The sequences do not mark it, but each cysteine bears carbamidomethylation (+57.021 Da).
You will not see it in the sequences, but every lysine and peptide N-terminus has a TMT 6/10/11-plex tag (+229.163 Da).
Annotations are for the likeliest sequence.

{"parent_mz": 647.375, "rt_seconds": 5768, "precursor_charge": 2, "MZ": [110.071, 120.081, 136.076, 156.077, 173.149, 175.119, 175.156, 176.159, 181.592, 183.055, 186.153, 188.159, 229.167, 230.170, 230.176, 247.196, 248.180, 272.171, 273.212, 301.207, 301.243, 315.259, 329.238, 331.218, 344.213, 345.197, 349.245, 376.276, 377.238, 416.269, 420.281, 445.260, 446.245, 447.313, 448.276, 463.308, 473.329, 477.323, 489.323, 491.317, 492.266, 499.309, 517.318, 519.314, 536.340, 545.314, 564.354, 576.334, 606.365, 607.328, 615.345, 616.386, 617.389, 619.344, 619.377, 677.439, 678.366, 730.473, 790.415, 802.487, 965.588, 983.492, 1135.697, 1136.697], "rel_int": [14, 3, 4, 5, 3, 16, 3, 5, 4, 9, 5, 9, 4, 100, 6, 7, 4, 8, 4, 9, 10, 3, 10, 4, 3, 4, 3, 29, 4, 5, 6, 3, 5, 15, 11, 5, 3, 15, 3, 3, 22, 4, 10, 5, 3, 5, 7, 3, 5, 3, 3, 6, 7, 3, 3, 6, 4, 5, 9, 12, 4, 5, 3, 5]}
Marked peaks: 376.28 is y1, 477.32 is y2, 606.37 is y3, 802.49 is y5, 377.24 is b1, 492.27 is b2, 344.21 is y4-H2O^2+, 349.25 is a1, 120.08 is F immonium, 230.17 is tag ion
Proposed peptide: FDPVETK
Posterior probability: 99%
Elemental formula: C54[13C]8H98N10[15N]2O17; Monoisotopic mass: 1292.7382 Da; Intensity explained: 39%; Cleavages seen: 5 of 6; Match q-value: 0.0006; Measured neutral mass: 1292.735 Da

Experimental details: The sample analysed here came from Sus scrofa domesticus. Sample conditions: material: lung tissue; tmt mix: control and hydrogen sulfide inhalation lung samples; fraction: fraction 4. Digestion: trypsin. Run on Orbitrap Fusion Lumos, fragmented with HCD.